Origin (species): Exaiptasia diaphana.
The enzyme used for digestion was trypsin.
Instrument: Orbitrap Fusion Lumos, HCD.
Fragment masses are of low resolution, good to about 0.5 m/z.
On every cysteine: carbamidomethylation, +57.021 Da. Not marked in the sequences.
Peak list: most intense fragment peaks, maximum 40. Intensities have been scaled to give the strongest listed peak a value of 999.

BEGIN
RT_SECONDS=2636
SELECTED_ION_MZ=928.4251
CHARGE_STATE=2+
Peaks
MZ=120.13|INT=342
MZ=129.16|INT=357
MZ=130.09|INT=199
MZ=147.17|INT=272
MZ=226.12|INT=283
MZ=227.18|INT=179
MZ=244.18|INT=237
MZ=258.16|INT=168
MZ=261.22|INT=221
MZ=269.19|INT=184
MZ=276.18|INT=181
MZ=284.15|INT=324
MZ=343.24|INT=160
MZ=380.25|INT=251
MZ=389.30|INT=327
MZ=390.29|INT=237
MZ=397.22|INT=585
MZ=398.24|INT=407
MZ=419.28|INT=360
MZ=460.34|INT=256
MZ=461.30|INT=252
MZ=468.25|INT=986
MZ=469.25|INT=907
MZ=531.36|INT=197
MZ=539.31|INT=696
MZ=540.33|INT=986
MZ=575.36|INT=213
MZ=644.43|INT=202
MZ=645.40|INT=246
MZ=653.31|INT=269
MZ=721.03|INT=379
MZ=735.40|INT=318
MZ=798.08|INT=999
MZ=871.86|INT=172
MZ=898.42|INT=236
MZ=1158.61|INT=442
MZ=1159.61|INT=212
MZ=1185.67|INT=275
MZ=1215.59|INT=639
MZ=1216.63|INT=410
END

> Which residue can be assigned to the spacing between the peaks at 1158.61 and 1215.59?
The spacing comes out at 56.98. That corresponds to glycine (G), residue mass 57.02.

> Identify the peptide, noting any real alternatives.
  GGFPGPQGPYYCGVGTNK [0.99]

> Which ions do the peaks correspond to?
120.13 [immonium F]; 129.16 [y1-H2O]; 147.17 [y1]; 244.18 [b3-H2O or y2-NH3]; 261.22 [y2]; 419.28 [y4]; 531.36 [y9++]; 575.36 [y6]; 721.03 [y13++]; 735.40 [y7]; 798.08 [y15++]; 898.42 [y8]; 1158.61 [y10]; 1159.61 [y10 M+1]; 1215.59 [y11]; 1216.63 [y11 M+1]

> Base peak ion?
The annotation at m/z 798.08 is y15++, which stands for the last 15 residues (PGPQGPYYCGVGTNK), charge 2+.

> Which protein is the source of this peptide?
Glutamine synthetase (A0A913X7C7), residues 156 to 173 (not unique: other genes encoding it, 1).

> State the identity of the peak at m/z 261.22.
The identity of the m/z 261.22 peak is y2: the last 2 residues (NK), charge 1+.